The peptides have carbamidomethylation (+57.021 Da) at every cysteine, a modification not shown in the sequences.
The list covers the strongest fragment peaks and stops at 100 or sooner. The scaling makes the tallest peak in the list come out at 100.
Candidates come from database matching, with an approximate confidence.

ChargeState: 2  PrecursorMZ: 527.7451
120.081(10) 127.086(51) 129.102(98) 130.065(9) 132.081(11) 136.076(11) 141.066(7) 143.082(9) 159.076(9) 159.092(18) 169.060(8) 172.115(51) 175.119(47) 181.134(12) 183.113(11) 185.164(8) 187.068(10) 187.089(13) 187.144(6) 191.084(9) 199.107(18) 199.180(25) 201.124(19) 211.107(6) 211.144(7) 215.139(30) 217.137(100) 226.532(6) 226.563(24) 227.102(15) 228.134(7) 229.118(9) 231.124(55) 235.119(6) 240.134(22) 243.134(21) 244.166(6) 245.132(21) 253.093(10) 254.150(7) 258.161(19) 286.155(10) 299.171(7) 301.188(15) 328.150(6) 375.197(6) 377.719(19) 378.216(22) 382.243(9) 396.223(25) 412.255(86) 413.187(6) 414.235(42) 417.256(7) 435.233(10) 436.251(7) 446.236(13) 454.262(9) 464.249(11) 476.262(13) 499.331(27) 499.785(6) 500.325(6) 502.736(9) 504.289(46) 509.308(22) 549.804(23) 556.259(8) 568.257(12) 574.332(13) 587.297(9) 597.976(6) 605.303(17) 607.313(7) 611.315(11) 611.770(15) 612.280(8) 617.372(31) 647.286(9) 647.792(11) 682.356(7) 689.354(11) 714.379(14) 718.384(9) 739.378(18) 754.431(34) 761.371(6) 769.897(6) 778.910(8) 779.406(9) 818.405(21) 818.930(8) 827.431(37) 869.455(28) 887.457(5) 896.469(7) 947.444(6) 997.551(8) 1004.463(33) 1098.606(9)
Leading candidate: EGEGAFYGPK [fairly confident]
Modified residues: none
Theoretical neutral mass: 1053.4767 Da
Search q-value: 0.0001
Precursor neutral mass: 1053.476 Da
Termini: one end was not made by the enzyme
Peak annotations: 120.081 [immonium F] | 129.102 [y1-H2O] | 136.076 [immonium Y] | 159.076 [a2] | 169.060 [b2-H2O] | 244.166 [y2] | 301.188 [y3] | 446.236 [y4-H2O] | 464.249 [y4] | 611.315 [y5] | 682.356 [y6] | 739.378 [y7]

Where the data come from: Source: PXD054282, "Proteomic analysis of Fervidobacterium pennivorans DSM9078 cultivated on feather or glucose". The sample comes from Fervidobacterium pennivorans DSM 9078. Sample details: strain: DSM 9078; genome: CP003260. Proteolytic enzyme: trypsin. MS used: Orbitrap Exploris 480.